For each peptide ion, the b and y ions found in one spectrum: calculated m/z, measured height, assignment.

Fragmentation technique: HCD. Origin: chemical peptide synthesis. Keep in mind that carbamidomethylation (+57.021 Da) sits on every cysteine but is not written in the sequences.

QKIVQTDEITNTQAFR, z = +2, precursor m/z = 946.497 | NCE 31
175.119 17 y1
257.161 16 b2
322.187 6 y2
370.245 50 b3
393.224 5 y3
469.313 13 b4
521.283 7 y4
622.331 12 y5
736.374 14 y6
837.421 39 y7
882.468 16 y15²⁺
950.505 29 y8
1079.548 44 y9
1194.575 45 y10
1295.623 88 y11
1423.681 87 y12
1522.750 100 y13
1635.834 54 y14

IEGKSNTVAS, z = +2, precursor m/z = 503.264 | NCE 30
106.050 33 y1
177.087 100 y2
243.134 69 b2
258.145 3 b5²⁺
315.166 5 b6²⁺
365.690 25 b7²⁺
415.224 16 b8²⁺
450.743 9 b9²⁺
515.282 5 b5
629.325 8 b6
730.373 89 b7
763.394 72 y8
829.441 62 b8
892.437 40 y9
900.479 5 b9

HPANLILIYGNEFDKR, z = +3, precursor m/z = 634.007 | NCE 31
175.119 28 y1
235.119 36 b2
303.214 78 y2
323.687 19 b6²⁺
380.229 14 b7²⁺
404.701 8 y6²⁺
418.241 6 y3
420.199 11 b4
433.212 17 y7²⁺
436.771 6 b8²⁺
514.743 39 y8²⁺
533.283 58 b5
565.309 19 y4
571.285 11 y9²⁺
627.828 8 y10²⁺
646.367 75 b6
694.352 11 y5
759.451 86 b7
797.933 6 y13²⁺
808.395 22 y6
833.452 14 y14²⁺
865.416 94 y7
872.535 36 b8
881.978 14 y15²⁺
1028.480 100 y8
1141.564 28 y9
1254.648 22 y10
1367.732 3 y11

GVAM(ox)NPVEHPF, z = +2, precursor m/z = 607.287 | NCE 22
157.097 26 b2
166.086 20 y1
228.134 13 b3
263.139 18 y2
375.170 17 b4
400.198 14 y3
476.221 2 b9²⁺
489.213 15 b5
493.724 22 y8²⁺
524.748 3 b10²⁺
529.241 100 y4
578.776 4 y10²⁺
586.265 1 b6
628.309 4 y5
685.334 4 b7
725.362 68 y6
814.376 6 b8
839.405 43 y7
951.435 10 b9
986.440 15 y8

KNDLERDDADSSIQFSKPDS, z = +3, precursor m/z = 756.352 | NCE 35
106.050 4 y1
221.077 5 y2
243.145 4 b2
318.130 100 y3
358.172 5 b3
436.217 4 b7²⁺
446.225 20 y4
493.731 7 b8²⁺
529.249 5 b9²⁺
533.257 11 y5
586.763 16 b10²⁺
630.279 11 b11²⁺
673.795 24 b12²⁺
680.325 13 y6
730.337 9 b13²⁺
756.400 25 b6
794.366 11 b14²⁺
808.384 5 y7
871.427 4 b7
986.454 9 b8
1172.518 11 b10
1346.582 7 b12
1459.666 4 b13

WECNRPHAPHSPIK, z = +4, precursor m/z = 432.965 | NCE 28
147.113 50 y1
179.128 4 y3²⁺
222.644 4 y4²⁺
260.197 6 y2
291.174 3 y5²⁺
316.129 5 b2
339.700 30 y6²⁺
357.250 29 y3
375.219 9 y7²⁺
418.567 4 y11³⁺
444.282 37 y4
458.204 3 b11³⁺
471.910 44 y12³⁺
490.555 4 b12³⁺
490.711 6 b7²⁺
492.275 5 y9²⁺
514.925 100 y13³⁺
526.230 4 b8²⁺
528.249 12 b13³⁺
574.756 5 b9²⁺
581.341 10 y5
627.347 7 y11²⁺
643.286 6 b10²⁺
678.393 35 y6
686.802 4 b11²⁺
707.362 6 y12²⁺
749.430 6 y7